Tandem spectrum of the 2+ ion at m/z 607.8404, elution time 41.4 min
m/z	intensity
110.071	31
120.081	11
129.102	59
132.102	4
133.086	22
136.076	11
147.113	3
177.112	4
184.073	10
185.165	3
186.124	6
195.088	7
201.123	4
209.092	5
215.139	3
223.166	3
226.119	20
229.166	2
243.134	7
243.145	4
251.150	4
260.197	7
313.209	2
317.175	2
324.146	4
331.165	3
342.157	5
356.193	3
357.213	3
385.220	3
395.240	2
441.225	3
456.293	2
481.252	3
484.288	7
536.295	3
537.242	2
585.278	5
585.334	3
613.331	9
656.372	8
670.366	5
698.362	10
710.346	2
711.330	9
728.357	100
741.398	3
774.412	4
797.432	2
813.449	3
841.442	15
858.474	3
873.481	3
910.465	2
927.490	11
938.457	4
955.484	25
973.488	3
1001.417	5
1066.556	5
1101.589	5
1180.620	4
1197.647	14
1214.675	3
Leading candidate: REVVEDINKL - confident, 99%
PTMs: none; Molecular formula: C52H91N15O18; From protein: BAG family molecular chaperone regulator 5 (BAG5, Q9UL15); Position in protein: 243-252; Species: Homo sapiens; Residues the ladder does not order: R1-V3
Explained peaks: y1 132.102, y2 260.197, b3 385.220, b4 484.288, b5 613.331, b6 728.357, b7 841.442, b8 955.484, y3-NH3 357.213, b6-H2O 710.346, b6-NH3 711.330, b8-NH3 938.457, b9-NH3 1066.556, a4 456.293, a5 585.334, a7 813.449, a8 927.490, parent 1214.675

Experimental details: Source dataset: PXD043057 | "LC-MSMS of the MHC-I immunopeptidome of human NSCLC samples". The sample is from Homo sapiens. Sample details: material: lung tumor tissue; clinical group: non-small cell lung carcinoma; extract: MHC class I immunoprecipitation (W6/32), eluted peptides. Protease treatment was omitted before the peptides were measured. The instrument was orbitrap.